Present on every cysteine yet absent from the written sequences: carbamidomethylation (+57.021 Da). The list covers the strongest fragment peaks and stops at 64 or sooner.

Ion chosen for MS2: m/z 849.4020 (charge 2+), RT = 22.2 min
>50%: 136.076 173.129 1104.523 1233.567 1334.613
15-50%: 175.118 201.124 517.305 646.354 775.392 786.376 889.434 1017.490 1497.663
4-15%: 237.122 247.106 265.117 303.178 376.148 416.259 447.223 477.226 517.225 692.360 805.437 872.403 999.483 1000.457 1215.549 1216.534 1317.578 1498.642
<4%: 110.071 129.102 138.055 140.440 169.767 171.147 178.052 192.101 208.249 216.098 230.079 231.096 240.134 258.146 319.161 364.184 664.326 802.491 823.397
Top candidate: SIYTESQNEETLQR
Probability correct: 0.99
Modifications: none
Elemental formula: C70H112N20O29
Theoretical neutral mass: 1696.7904 Da
Precursor mass error: -0.6 ppm
Intensity explained: 86%
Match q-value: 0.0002
Protein match: Titin (LOC551259, A0A7M7ML53)
Residues: 6853-6866
Taxon: Apis mellifera
Order not shown by the fragments: S1-I2
Peak annotations:
Y immonium: 136.076
a2: 173.129
y1: 175.118
b2: 201.124
SQ internal: 216.098
TE internal: 231.096
YT-CO internal: 237.122
YT-H2O internal: 247.106
YT internal: 265.117
y2: 303.178
b3: 364.184
y3: 416.259
b4-H2O: 447.223
y4: 517.305
y5: 646.354
y6: 775.392
y7-NH3: 872.403
y7: 889.434
y8-H2O: 999.483
y8-NH3: 1000.457
y8: 1017.490
y9: 1104.523
y10-H2O: 1215.549
y10-NH3: 1216.534
y10: 1233.567
y11-NH3: 1317.578
y11: 1334.613
y12: 1497.663

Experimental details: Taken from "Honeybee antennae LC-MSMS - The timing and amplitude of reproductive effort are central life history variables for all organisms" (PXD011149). Origin (species): Apis mellifera. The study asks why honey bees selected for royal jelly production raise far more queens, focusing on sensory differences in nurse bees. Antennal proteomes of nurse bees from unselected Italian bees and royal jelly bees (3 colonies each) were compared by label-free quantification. Cleavage enzyme: trypsin. Which instrument? Q Exactive.